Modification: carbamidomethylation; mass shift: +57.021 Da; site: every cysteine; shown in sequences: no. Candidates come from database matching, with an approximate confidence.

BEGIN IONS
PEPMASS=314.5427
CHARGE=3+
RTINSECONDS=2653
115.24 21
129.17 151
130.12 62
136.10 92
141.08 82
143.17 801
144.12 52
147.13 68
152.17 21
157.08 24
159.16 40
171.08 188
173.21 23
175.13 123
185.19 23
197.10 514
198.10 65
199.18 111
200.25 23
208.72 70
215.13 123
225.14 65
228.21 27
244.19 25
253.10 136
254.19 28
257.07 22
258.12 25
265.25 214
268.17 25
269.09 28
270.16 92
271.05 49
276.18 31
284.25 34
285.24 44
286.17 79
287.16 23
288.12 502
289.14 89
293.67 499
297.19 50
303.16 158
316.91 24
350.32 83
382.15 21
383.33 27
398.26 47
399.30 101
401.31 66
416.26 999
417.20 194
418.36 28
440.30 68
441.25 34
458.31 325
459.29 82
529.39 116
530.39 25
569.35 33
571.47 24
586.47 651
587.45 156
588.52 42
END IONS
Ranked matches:
- ELIGLLRK: almost certain, 99%
Mods: none; Monoisotopic mass: 940.6070 Da; Precursor error: -0.7 ppm; Cleavages seen: 6 of 7
Annotated peaks: y1-H2O (129.17) | y1 (147.13) | a2 (215.13) | y4²⁺ (265.25) | y5²⁺ (293.67) | y2 (303.16) | y6²⁺ (350.32) | y3-NH3 (399.30) | y3 (416.26) | y3 isotope (417.20) | y4 (529.39) | y4 isotope (530.39) | y5 (586.47) | y5 isotope (587.45)

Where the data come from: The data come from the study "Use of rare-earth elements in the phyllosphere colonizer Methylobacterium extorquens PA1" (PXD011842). Organism of origin: Methylorubrum extorquens PA1. Sample details: strain: PA1; material: bacterial cells. Enzyme used for proteolysis: trypsin. MS instrument: Orbitrap Fusion | fragmentation: HCD. Fragment tolerance: 0.5 m/z.